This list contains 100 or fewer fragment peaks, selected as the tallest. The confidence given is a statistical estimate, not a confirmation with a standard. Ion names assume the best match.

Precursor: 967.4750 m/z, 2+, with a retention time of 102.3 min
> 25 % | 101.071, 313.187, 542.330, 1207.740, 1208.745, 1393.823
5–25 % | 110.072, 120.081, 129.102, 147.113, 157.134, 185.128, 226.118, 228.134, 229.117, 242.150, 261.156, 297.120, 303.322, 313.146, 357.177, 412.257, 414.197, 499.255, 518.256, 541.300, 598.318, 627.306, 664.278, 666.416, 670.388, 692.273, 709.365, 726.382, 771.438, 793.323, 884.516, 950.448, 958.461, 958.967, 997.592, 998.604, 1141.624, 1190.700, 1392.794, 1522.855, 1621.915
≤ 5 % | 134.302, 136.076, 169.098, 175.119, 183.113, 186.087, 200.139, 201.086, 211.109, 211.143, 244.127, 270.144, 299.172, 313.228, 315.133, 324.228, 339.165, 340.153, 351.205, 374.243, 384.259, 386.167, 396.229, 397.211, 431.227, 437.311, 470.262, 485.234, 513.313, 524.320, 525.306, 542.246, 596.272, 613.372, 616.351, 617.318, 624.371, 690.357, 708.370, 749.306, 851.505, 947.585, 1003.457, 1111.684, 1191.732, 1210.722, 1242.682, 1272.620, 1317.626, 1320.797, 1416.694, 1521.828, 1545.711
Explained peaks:
147.11	y1 +K
261.16	y2 +N
518.26	y4 +EQ
617.32	y5 +V
1141.62	y10
1242.68	y11 +T
690.36	y12^2 +H
692.27	b5
793.32	b6 +T
1003.46	b8 +PL
1317.63	b11 +SNL
1416.69	b12 +V
1545.71	b13 +E
129.10	y1-H2O
244.13	y2-NH3
664.28	a5
958.46	precursor-H2O^2
958.97	precursor-NH3^2
101.07	immonium Q
110.07	immonium H
Leading candidate: [Gln->pyro-Glu]-QEWQHTPLSNLVEQNK
Reliability: high, 90%
Modifications: cyclisation to pyroglutamate on the N-terminus | Calculated mass: 1932.9330 Da | Precursor mass error: +1.3 ppm | Backbone bonds with an ion: 9 of 15 | Observed mass: 1932.935 Da | Residues the ladder does not order: Q1-Q4, P7-L8, S9-L11

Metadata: Protease used: trypsin. The technique used to fragment the peptides was HCD.